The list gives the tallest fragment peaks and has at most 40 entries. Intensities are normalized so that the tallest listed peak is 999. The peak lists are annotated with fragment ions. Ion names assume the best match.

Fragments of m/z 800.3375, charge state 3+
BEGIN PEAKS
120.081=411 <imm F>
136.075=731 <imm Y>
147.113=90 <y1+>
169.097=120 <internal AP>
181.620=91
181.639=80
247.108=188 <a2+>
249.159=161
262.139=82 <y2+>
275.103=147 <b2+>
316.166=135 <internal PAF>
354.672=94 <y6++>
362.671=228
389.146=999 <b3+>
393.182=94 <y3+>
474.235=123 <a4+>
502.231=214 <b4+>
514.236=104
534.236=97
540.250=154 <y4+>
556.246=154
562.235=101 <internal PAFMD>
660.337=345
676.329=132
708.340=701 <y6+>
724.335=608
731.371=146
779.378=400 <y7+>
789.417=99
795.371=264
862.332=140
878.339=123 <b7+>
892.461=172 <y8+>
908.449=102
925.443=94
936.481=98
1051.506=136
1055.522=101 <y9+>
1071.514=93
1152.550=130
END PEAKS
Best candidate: [-17.0265]-QYNLDNM[+15.9949]M[+15.9949]DGFYIAPAFMDK
Confidence: confident
Mods: cyclisation to pyroglutamate on the N-terminus, oxidation on M7 and oxidation on M8
Chemical formula: C107H151N23O34S3
Share of listed intensity explained: 61%
Observed mass: 2397.991 Da
Residues the ladder does not order: Q1-Y2, D5-M7, M8-F11, P15-A16
Likely also present: GLM[+15.9949]SFPLDGNNSTDFIEDWVK, 3+, precursor 801.04. Ions: y5+ 676.33, y6+ 789.42, y7+ 936.48, y8+ 1051.51

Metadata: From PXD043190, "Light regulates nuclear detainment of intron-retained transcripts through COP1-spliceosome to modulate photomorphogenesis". organism=Arabidopsis thaliana. Sample conditions: genotype: DCS2 overexpression (YFP tag); treatment: immunoprecipitation bait DCS2 (YFP tag). Proteins were digested with trypsin. Precursors were fragmented using HCD; instrument: Orbitrap Fusion.